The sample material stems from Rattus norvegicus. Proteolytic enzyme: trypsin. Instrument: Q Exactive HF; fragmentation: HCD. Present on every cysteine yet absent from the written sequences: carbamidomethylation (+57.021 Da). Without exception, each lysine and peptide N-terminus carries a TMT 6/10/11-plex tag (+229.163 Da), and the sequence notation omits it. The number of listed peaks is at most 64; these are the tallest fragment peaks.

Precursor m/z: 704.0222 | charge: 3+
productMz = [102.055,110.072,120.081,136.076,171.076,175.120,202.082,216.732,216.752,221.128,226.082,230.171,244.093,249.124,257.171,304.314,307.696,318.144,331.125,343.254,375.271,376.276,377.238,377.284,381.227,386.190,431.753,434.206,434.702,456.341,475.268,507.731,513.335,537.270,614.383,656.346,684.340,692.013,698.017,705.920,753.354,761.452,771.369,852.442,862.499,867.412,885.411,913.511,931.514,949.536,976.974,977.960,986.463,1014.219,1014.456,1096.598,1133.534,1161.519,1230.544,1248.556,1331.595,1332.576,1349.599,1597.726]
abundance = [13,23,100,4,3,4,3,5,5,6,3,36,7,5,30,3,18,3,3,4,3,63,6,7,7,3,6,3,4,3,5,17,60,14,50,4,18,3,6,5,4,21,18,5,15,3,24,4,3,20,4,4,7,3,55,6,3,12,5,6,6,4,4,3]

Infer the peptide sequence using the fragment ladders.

The precursor ion (m/z 704.0222, charge 3+) has a neutral mass of 2109.045 Da.

Reading the y ions from the C-terminus, with water plus a proton (19.018) as the start:
y1 376.276: +357.258 = K(+229.16)
y2 513.335: +137.059 = H
y3 614.383: +101.048 = T
y4 761.452: +147.069 = F
y5 862.499: +101.047 = T
y6 949.536: +87.037 = S
y7 1096.598: +147.062 = F
Gap between the last y ion and the whole peptide (MH+): 1013.45 = an open gap

b ladder as read from the N-terminus, with a proton (1.007) as the base:
b1 377.238: +376.231 = F with the terminal +229.16
b2 537.270: +160.032 = C(+57.02)
b3 684.340: +147.070 = F
b4 771.369: +87.029 = S
b5 885.411: +114.042 = N
b6 1014.456: +129.045 = E
b7 1161.519: +147.063 = F
b8 1248.556: +87.037 = S
b9 1349.599: +101.043 = T
b11 1597.726: +248.127 = a mass that would fit F + T
From the final b ion to the whole peptide (MH+ minus water): 494.32 = a mass that would fit H + K(+229.16)

The spectrum matches FCFSNEFSTFTHK, whose calculated mass is 2109.040 Da.

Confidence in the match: confident
What each peak is: y1 376.276 | y2 513.335 | y2^2 257.171 | y3 614.383 | y3^2 307.696 | y4 761.452 | y4^2 381.227 | y5 862.499 | y5^2 431.753 | y6 949.536 | y6^2 475.268 | y7 1096.598 | y12^2 867.412 | b1 377.238 | b2 537.270 | b3 684.340 | b4 771.369 | b5 885.411 | b6 1014.456 | b7 1161.519 | b8 1248.556 | b9 1349.599 | b11 1597.726 | y6-H2O 931.514 | b4-H2O 753.354 | b8-H2O 1230.544 | b9-H2O 1331.595 | b9-NH3 1332.576 | a3 656.346 | a6 986.463 | a7 1133.534 | precursor-H2O^3 698.017 | int(SN) 202.082 | int(TF-CO) 221.128 | int(NE-H2O) 226.082 | int(NE) 244.093 | int(TF) 249.124 | int(SNE) 331.125 | imm(E) 102.055 | imm(H) 110.072 | imm(F) 120.081 | cleaved tag 230.171